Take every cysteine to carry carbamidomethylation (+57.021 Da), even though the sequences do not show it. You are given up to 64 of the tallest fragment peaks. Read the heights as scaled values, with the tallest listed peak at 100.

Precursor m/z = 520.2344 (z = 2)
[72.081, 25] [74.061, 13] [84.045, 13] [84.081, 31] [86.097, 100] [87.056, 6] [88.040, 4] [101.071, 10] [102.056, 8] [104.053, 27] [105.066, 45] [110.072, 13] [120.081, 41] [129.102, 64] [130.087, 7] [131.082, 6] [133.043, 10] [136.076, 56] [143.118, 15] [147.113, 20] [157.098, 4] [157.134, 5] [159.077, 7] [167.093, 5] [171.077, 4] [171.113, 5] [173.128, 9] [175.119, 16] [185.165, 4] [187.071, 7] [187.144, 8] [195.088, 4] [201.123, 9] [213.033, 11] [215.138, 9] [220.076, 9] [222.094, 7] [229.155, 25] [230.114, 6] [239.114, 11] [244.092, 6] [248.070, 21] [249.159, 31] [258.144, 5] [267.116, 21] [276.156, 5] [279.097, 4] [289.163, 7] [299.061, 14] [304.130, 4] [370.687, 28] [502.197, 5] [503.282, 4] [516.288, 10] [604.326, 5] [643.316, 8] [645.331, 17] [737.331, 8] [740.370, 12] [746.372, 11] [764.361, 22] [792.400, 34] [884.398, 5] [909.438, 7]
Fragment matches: 175.119 y1+ | 289.163 y2+ | 516.288 y4+ | 645.331 y5+ | 792.400 y6+ | 248.070 b2+ | 220.076 a2+ | 84.045 imm E-H2O | 86.097 imm L/I | 87.056 imm N | 102.056 imm E | 120.081 imm F | 133.043 imm C(cam)
Candidates:
- SCFENINR (99%)
Elemental formula: C42H66N14O15S; Precursor error: -1.0 ppm; Explained intensity: 30%; Bonds covered: 5 of 7; Protein: IAD-4 Dynein heavy chain (GL50803_0040496, A8BEM5); Position in protein: 1681-1688; Taxon: Giardia intestinalis; Residues the ladder does not order: S1-C2, N5-I6

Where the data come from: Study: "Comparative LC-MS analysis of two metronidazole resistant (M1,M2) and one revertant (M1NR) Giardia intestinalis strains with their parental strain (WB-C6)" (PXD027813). Species sampled: Giardia lamblia ATCC 50803. Sample conditions: material: trophozoite cells; medium: TYI-S-33; strain: WB-C6; genotype: parental, metronidazole sensitive. Proteolysis: trypsin. The instrument in this experiment was Q Exactive Plus; ions were fragmented by HCD.